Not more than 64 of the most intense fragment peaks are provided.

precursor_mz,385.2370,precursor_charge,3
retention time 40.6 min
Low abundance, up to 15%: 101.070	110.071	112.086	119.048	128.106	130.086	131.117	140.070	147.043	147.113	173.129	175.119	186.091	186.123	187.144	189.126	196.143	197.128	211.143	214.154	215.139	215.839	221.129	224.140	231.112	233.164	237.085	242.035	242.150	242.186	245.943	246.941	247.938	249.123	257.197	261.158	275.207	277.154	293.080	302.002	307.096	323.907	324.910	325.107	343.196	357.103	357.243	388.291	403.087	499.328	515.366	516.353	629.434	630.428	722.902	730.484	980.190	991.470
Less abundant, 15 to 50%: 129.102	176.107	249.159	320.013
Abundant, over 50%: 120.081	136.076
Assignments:
y1 147.11
y2 275.21
y3 388.29
y4 516.35
y5 629.43
y6 730.48
b2 277.15
y1-H2O 129.10
y1-NH3 130.09
y2-H2O 257.20
y4-NH3 499.33
a2 249.16
int(TL-CO) 187.14
int(TL-H2O) 197.13
int(LQ-CO) 214.15
int(TL) 215.14
int(FT-CO) 221.13
int(FT-H2O) 231.11
int(LF-CO) 233.16
int(LQ) 242.15
int(IK) 242.19
int(FT) 249.12
int(LF) 261.16
int(TLQ) 343.20
imm. Q 101.07
imm. F 120.08
imm. Y 136.08
Ranked matches:
1) YLFTLQIKK: secure
Modified residues: none; Theoretical neutral mass: 1152.6907 Da; Mass error: -1.3 ppm; Observed mass: 1152.689 Da

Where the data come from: Sample conditions: run type: standard. The spectra were recorded with HCD fragmentation. Source: synthetic peptides.